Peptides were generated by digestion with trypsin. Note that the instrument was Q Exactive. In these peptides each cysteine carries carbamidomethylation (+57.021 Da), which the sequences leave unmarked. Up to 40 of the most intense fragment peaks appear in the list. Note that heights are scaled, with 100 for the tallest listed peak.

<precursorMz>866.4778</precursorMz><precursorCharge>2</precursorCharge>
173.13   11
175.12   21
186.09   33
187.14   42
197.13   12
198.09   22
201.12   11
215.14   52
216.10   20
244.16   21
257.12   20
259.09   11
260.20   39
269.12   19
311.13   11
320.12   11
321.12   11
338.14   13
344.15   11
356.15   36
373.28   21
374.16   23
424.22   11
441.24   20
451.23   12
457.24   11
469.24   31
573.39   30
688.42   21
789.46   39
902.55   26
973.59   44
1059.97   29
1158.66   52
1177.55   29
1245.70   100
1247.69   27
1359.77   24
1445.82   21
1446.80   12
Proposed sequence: AGGTSLSGQAITDSILLK
Confidence: near certain
Other possibilities: none close
Mods: none
Formula: C74H130N20O27
Calculated monoisotopic mass: 1730.9414 Da
Error: -0.2 ppm
Precursor neutral mass: 1730.941 Da
Stretches of unproven order: A1-G3, G8-Q9, S14-I15, L17-K18
What each peak is:
SL-CO internal: 173.13
b3: 186.09
IT-CO internal: 187.14
IT-H2O internal: 197.13
GGT-H2O internal: 198.09
SL internal: 201.12
IT internal: 215.14
GGT internal: 216.10
GQA internal: 257.12
y2: 260.20
b4-H2O: 269.12
SGQA internal: 344.15
b5-H2O: 356.15
y3: 373.28
b5: 374.16
b6-H2O: 469.24
y5: 573.39
y6: 688.42
y7: 789.46
y8: 902.55
y9: 973.59
y11: 1158.66
y12: 1245.70
y14: 1445.82